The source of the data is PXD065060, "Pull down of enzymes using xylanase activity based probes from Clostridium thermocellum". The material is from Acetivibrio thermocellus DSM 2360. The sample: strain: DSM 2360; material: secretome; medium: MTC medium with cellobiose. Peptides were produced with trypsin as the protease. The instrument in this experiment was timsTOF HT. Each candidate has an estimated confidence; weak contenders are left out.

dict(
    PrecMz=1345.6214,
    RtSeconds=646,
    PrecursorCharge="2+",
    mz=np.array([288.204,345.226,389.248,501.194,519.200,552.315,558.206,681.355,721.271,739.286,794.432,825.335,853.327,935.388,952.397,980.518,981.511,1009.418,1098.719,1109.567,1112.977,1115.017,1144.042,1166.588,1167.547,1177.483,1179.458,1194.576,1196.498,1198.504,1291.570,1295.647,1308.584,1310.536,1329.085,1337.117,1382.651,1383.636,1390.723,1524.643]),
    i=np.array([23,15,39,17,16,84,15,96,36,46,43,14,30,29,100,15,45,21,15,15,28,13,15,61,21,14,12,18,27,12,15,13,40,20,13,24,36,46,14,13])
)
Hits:
1. TSDTGGGYNVGWISEGEWLEYTIR: 99%
Chemical formula: C120H172N30O41; Monoisotopic mass: 2689.2296 Da; Share of listed intensity explained: 74%; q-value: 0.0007; Taxon: Acetivibrio thermocellus; Residues whose order the peaks leave open: T1-G5, G7-Y8, W12-I13, I23-R24
Matched peaks: b10 = 952.397, y5 = 681.355, y4 = 552.315, y9 = 1166.588, b8 = 739.286, y6 = 794.432, b13 = 1308.584, y3 = 389.248, y11 = 1382.651, b8-H2O = 721.271, b9 = 853.327, b10-NH3 = 935.388, precursor-NH3²⁺ = 1337.117, y2 = 288.204, b11 = 1009.418, b6-H2O = 501.194, b6 = 519.200, y7 = 980.518, y8 = 1109.567, b7-H2O = 558.206, b13-NH3 = 1291.570, a9 = 825.335, b12-H2O = 1177.483, y10 = 1295.647, y19²⁺ = 1115.017, b15 = 1524.643